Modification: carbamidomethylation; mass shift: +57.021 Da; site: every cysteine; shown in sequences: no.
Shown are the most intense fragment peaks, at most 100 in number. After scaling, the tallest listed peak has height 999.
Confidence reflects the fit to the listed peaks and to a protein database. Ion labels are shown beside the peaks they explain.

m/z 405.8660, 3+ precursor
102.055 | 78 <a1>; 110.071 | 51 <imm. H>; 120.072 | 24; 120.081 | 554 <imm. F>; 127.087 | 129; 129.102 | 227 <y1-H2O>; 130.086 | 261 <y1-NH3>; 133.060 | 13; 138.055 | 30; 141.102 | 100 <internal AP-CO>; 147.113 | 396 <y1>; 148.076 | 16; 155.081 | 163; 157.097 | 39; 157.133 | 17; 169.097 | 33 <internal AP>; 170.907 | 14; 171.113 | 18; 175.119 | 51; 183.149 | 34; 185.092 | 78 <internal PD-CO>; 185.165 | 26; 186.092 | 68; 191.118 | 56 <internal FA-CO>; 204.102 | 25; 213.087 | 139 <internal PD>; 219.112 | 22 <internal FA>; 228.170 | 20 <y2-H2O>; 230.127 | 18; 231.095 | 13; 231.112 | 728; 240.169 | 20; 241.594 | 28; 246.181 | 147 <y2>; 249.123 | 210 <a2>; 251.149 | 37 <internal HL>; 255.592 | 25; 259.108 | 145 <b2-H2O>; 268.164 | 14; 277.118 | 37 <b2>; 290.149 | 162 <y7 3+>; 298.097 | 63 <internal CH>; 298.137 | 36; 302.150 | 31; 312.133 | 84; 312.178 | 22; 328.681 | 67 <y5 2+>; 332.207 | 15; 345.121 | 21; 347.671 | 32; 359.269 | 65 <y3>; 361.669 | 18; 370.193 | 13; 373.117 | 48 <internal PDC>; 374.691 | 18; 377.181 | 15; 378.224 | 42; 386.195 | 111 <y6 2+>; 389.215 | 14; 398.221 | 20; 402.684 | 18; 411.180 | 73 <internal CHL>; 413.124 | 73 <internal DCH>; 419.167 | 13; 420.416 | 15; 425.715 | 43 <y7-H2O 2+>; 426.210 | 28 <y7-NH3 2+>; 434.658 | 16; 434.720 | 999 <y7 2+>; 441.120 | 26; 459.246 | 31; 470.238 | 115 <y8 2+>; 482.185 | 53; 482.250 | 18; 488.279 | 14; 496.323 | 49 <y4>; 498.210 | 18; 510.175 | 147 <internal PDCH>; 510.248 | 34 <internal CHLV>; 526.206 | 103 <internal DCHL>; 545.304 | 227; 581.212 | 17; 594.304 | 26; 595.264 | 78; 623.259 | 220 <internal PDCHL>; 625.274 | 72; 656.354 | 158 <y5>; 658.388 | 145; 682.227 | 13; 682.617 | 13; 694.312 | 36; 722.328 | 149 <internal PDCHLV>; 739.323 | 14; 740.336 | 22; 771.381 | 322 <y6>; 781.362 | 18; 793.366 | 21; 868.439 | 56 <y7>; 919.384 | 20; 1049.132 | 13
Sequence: EFAPDCHLVK [99%]
Share of listed intensity explained: 67%
Bond coverage: 8 of 9
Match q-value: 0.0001
Protein match: NAD-dependent epimerase/dehydratase domain-containing protein (AXG93_1757s1090, A0A176WNV3)
Residues: 227-236
Order not shown by the fragments: E1-F2

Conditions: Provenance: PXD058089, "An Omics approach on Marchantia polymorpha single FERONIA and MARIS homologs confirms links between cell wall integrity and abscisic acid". Species: Marchantia polymorpha. Sample details: run type: fraction series; material: thallus with rhizoids; pooled conditions: Tak-1, Tak-2, Mpfer-1, Mpmri-1; extract: strong cation exchange fractionation; fraction: SCX fraction 7. Protease: trypsin. Instrument: Q Exactive Plus (fragmentation by HCD).